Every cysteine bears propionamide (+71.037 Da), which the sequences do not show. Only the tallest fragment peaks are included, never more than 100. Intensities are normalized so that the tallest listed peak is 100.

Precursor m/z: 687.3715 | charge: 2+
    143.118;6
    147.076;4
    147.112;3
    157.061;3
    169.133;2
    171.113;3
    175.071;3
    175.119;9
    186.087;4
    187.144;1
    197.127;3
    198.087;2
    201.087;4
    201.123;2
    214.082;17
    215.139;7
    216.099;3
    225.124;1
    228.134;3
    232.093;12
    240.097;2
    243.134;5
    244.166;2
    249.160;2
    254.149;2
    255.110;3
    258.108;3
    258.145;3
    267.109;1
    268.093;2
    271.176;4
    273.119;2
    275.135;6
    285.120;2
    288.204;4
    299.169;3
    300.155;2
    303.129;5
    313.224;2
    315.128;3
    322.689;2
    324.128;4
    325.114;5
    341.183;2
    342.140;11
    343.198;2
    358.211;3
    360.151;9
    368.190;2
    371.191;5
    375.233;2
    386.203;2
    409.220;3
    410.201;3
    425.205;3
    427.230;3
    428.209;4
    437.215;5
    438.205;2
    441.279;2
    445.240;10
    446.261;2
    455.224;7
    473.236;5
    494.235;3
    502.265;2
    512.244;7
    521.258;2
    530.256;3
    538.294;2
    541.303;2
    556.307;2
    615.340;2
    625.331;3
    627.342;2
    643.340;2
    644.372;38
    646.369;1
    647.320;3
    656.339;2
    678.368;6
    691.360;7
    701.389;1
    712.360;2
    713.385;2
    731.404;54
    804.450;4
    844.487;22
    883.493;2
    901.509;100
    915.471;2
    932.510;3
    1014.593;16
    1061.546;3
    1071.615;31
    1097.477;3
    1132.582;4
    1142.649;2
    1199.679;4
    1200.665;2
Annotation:
- 175.12: y1
- 288.20: y2
- 375.23: y3
- 644.37: y6
- 731.40: y7
- 844.49: y8
- 901.51: y9
- 1014.59: y10
- 1071.62: y11
- 1142.65: y12
- 1199.68: y13
- 175.07: b2
- 232.09: b3
- 303.13: b4
- 360.15: b5
- 473.24: b6
- 530.26: b7
- 643.34: b8
- 271.18: y2-NH3
- 358.21: y3-NH3
- 627.34: y6-NH3
- 883.49: y9-H2O
- 157.06: b2-H2O
- 214.08: b3-H2O
- 285.12: b4-H2O
- 342.14: b5-H2O
- 455.22: b6-H2O
- 512.24: b7-H2O
- 625.33: b8-H2O
- 712.36: b9-H2O
- 147.08: a2
- 275.14: a4
- 445.24: a6
- 502.27: a7
- 678.37: p-H2O++
- 143.12: internal GL-CO
- 171.11: internal GL
- 186.09: internal GAG
- 198.09: internal SGA-H2O
- 201.12: internal LS
- 216.10: internal SGA
- 228.13: internal GLG
- 258.15: internal GLS
- 273.12: internal SGAG
- 299.17: internal GAGL
First choice: SSGAGLGLSPTASLR 0.99
Modifications: none
Formula: C57H100N18O21
Monoisotopic mass: 1372.7310 Da
Bond coverage: 11 of 14
Measured neutral mass: 1372.728 Da
Specificity: one end was not made by the enzyme

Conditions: Proteolysis: trypsin. Recorded with HCD fragmentation (instrument: Orbitrap Exploris 240).